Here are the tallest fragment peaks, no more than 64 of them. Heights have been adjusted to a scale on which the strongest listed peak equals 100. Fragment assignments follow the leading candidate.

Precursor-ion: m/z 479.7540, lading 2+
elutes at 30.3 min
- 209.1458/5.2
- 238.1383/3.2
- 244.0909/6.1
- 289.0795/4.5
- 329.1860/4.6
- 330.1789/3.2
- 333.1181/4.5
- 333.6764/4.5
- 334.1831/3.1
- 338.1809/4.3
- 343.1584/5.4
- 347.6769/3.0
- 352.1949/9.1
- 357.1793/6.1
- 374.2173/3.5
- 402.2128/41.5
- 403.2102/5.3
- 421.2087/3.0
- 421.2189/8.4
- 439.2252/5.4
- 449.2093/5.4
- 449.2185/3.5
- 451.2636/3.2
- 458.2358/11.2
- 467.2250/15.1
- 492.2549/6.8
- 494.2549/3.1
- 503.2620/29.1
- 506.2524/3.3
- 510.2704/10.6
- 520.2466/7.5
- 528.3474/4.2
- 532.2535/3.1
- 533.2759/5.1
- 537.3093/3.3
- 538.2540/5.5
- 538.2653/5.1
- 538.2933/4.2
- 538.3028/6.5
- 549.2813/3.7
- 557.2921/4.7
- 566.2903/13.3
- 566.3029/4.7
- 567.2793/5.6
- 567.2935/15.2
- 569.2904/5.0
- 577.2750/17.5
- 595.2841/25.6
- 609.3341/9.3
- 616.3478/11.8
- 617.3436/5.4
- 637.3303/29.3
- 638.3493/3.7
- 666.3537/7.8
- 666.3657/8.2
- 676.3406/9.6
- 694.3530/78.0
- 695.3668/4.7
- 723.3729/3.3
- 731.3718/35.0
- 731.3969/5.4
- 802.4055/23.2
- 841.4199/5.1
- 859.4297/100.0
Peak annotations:
402.2128	y3
503.2620	y4
616.3478	y5
731.3718	y6
802.4055	y7
859.4297	y8
343.1584	b4
557.2921	b6
694.3530	b7
347.6769	b7^2
357.1793	y6-H2O^2
841.4199	y8-H2O
421.2087	y8-H2O^2
676.3406	b7-H2O
666.3537	a7
244.0909	internal GAD
338.1809	internal THV
352.1949	internal LTH
451.2636	internal LTHV
467.2250	internal DLTH
Interpretation: VGADLTHVF 99%
Monoisotopic mass: 957.4920 Da
Share of listed intensity explained: 57%
Backbone bonds with an ion: 7 of 8
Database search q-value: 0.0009
Source protein: ATP-dependent (S)-NAD(P)H-hydrate dehydratase (Naxd, Q9CZ42)
Location: 95-103
Taxon: Mus musculus
Neutral mass: 957.493 Da
Stretches of unproven order: V8-F9

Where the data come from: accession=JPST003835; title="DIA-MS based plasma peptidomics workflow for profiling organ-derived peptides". Species: Mus musculus. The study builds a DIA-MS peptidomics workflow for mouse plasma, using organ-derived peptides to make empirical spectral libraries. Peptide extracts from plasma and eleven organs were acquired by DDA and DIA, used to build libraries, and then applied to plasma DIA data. The sample: material: plasma; extract: endogenous peptide extract. No protease step here; the peptides were measured undigested. The instrument in this experiment was timsTOF HT.